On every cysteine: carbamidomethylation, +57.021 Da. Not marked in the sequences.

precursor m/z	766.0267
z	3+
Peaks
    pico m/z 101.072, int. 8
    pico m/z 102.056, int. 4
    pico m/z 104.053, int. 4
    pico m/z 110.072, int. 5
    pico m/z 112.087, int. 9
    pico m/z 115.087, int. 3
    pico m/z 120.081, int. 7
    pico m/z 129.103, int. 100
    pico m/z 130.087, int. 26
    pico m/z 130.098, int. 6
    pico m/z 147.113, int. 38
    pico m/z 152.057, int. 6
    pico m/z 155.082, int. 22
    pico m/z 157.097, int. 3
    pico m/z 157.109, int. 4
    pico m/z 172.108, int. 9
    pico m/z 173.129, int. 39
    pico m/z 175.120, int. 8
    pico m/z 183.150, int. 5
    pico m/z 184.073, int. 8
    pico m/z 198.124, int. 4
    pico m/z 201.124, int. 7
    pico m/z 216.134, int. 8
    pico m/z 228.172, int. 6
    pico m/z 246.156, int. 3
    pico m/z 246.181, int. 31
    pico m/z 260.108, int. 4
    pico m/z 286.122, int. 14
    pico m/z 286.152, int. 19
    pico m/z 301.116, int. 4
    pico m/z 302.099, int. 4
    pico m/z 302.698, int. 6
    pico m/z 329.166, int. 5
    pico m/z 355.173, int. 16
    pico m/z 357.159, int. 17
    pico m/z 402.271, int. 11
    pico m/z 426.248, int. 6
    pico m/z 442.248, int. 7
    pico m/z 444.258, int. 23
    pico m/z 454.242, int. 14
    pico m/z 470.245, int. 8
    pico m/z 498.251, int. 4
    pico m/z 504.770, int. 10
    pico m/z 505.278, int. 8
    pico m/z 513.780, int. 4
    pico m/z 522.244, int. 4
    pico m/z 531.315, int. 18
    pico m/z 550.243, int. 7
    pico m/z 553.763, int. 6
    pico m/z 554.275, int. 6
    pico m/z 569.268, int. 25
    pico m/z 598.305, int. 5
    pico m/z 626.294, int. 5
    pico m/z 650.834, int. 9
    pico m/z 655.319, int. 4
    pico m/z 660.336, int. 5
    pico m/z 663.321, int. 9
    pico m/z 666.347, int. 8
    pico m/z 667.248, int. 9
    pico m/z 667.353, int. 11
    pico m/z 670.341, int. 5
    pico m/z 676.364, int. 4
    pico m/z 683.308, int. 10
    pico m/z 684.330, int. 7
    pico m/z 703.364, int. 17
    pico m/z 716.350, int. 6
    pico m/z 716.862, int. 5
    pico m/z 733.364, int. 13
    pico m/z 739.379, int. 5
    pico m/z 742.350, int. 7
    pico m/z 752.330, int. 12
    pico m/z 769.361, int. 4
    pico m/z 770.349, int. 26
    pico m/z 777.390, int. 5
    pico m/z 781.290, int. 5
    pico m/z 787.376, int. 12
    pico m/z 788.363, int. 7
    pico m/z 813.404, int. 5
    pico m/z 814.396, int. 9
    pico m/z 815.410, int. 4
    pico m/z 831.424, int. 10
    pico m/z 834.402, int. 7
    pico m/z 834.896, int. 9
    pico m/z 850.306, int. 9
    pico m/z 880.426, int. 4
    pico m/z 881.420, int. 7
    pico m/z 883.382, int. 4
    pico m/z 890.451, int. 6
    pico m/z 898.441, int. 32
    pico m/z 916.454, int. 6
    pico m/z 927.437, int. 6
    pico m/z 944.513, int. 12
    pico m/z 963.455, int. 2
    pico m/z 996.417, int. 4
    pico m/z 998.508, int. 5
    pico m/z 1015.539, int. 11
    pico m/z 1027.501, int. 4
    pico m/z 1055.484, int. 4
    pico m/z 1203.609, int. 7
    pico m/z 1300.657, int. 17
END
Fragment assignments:
m/z 101.07: imm. Q
m/z 102.06: imm. E
m/z 104.05: imm. M
m/z 112.09: imm. R-17
m/z 129.10: y1-18
m/z 130.09: y1-17
m/z 147.11: y1
m/z 155.08: internal-PG
m/z 157.10: internal-GV
m/z 173.13: y3^2+
m/z 198.12: internal-SK-18
m/z 216.13: internal-SK
m/z 228.17: y2-18
m/z 246.18: y2
m/z 260.11: internal-GMA
m/z 286.12: internal-PGM
m/z 286.15: b2
m/z 301.12: internal-QGD
m/z 302.10: internal-GDE
m/z 355.17: b3-98
m/z 357.16: internal-PGMA
m/z 402.27: y4
m/z 454.24: b4-98
m/z 470.25: internal-PGMAL
m/z 498.25: b10-98^2+
m/z 531.32: y5
m/z 569.27: b5-98
m/z 598.31: internal-PGMALQ
m/z 626.29: b6-98
m/z 650.83: y13^2+
m/z 667.25: b5
m/z 683.31: b7-98
m/z 703.36: y7
m/z 733.36: parent-98^3+
m/z 770.35: b8-98
m/z 781.29: b7
m/z 788.36: b15-18^2+
m/z 813.40: y8-18
m/z 814.40: y8-17
m/z 815.41: y17^2+
m/z 831.42: y8
m/z 834.40: b17-98^2+
m/z 834.90: b17-98^2+ isotope
m/z 850.31: b8-18
m/z 883.38: b17^2+
m/z 898.44: b9-98
m/z 927.44: b19-98^2+
m/z 944.51: y9
m/z 996.42: b9
m/z 998.51: y10-17
m/z 1015.54: y10
m/z 1203.61: y12
m/z 1300.66: y13
Candidate: RES(+79.97)VDGGSKPGMALQGDEGVVK 99%
Molecular formula: C91H155N28O37PS
Theoretical neutral mass: 2295.0566 Da
Precursor error: +0.7 ppm
Share of listed intensity explained: 70%
Bonds covered: 14 of 21
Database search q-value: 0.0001
Source protein: Two-component system protein A (hcp-1, Q7RZ05)
Species: Neurospora crassa
Order taken from the database: R1-E2, S3-D5, S8-K9, G11-M12, G16-D17

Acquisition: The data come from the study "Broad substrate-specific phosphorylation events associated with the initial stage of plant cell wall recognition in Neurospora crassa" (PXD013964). The origin of the sample is Neurospora crassa. Experimental condition: strain: FGSC 2489; genotype: wild type; medium: Vogel's salts, pre-grown on 2% sucrose; treatment: D-xylose; dose: 2 mM; time: 2 minute; extract: IMAC phosphopeptide enrichment. The sample was digested using trypsin. Spectra from Q Exactive.